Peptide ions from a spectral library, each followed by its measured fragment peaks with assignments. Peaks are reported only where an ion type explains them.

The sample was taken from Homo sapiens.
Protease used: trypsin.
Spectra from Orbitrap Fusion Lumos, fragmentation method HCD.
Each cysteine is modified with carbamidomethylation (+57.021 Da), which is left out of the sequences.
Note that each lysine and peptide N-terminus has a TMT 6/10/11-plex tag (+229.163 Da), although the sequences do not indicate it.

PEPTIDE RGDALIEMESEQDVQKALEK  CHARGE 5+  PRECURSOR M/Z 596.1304
199.071	11	int(ES-H2O)
217.082	10	int(ES)
230.170	52	tag ion
244.093	11	int(QD)
279.663	9	b3^2
371.724	12	b5^2
376.276	45	y1
428.266	22	b6^2
486.323	14	int(QK)
492.787	100	b7^2
505.318	63	y2
523.851	41	y5^2
558.308	55	b8^2
578.875	7	y6-H2O^2
579.369	19	y6-NH3^2
587.881	73	y6^2
618.401	27	y3
622.828	77	b9^2
637.414	37	y7^2
657.336	35	b10-H2O^2
666.344	42	b10^2
689.438	23	y4
694.927	59	y8^2
721.859	12	b11-H2O^2
730.864	32	b11^2
742.434	10	b5
750.444	13	y9-NH3^2
758.956	38	y9^2
794.888	12	b12^2
843.410	10	b13-H2O^2
843.896	14	b13-NH3^2
852.405	58	b13^2
855.525	8	b6
984.562	18	b7
Chance of being right: 99%

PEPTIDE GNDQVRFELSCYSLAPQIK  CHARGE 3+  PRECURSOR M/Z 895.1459
120.080	4	F immonium
136.075	6	Y immonium
226.118	18	int(PQ)
230.169	39	tag ion
339.204	7	int(PQI)
349.227	8	y4-NH3^2
357.738	23	y4^2
376.275	45	y1
489.360	28	y2
516.260	28	b3
617.415	11	y3
714.470	100	y4
768.381	13	b11^2
768.876	14	b11^2 13C
785.505	24	y5
849.907	13	b12^2
850.410	17	b12^2 13C
884.417	10	b13-H2O^2
893.424	37	b13^2
898.592	7	y6
940.955	6	b14-H2O^2
941.459	12	b14-NH3^2
949.972	22	b14^2
985.486	19	b15^2
Chance of being right: 99%

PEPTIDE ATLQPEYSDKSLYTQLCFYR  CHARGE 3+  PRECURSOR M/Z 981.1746
120.080	11	F immonium
136.075	10	Y immonium
175.119	24	y1
227.100	8	int(PE)
230.170	66	tag ion
273.212	16	a1
301.206	27	b1
321.155	12	y2-NH3
402.254	30	b2
487.346	12	a3
515.339	38	b3
615.406	17	a4
643.397	77	b4
839.958	14	b11^2
854.455	94	y11^2
869.494	12	b6
896.489	20	b12^2
949.482	10	int(PEYSDK)
955.480	11	y13^2
975.181	29	precursor-H2O^3
978.045	13	b13^2
987.457	12	y7
1037.016	33	y14^2
1092.579	11	b15^2
1149.142	9	b16^2
1150.066	100	y16^2
1150.552	42	y8
1205.586	12	y17-NH3^2
1234.619	23	b9
1263.636	13	y9
1384.214	17	b19^2
Chance of being right: 99%

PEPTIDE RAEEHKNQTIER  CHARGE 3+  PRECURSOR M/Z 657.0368
175.119	27	y1
230.170	8	tag ion
386.271	4	b1
518.291	5	y4
559.330	3	y7^2
586.349	5	b3
627.858	12	y8^2
651.036	10	precursor-H2O^3
651.362	100	precursor-NH3^3
662.379	6	b7^2
687.393	2	a4
692.380	5	y9^2
698.370	2	b4-NH3
715.392	6	b4
726.404	3	b8^2
743.369	2	y6-NH3
760.396	5	y6
767.928	3	b9-H2O^2
768.423	4	b9-NH3^2
776.938	3	b9^2
792.418	12	y11^2
833.474	5	b10^2
852.457	2	b5
889.475	6	b11-NH3^2
897.987	28	b11^2
Chance of being right: 99%

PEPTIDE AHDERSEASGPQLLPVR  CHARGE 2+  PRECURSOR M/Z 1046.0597
175.118	33	y1
230.170	13	tag ion
301.207	17	b1
354.213	24	y3-NH3
371.241	23	y3
438.270	7	b2
484.324	11	y4
553.293	47	b3
682.342	10	b4
705.391	8	y13^2
747.859	36	b12^2
760.912	10	y14-H2O^2
769.917	55	y14^2
770.420	71	y14^2 13C
804.401	25	b13^2
860.956	14	b14^2
958.998	10	b16^2
959.495	14	b16^2 13C
1037.558	100	precursor-NH3^2
1054.496	11	b7
Chance of being right: 99%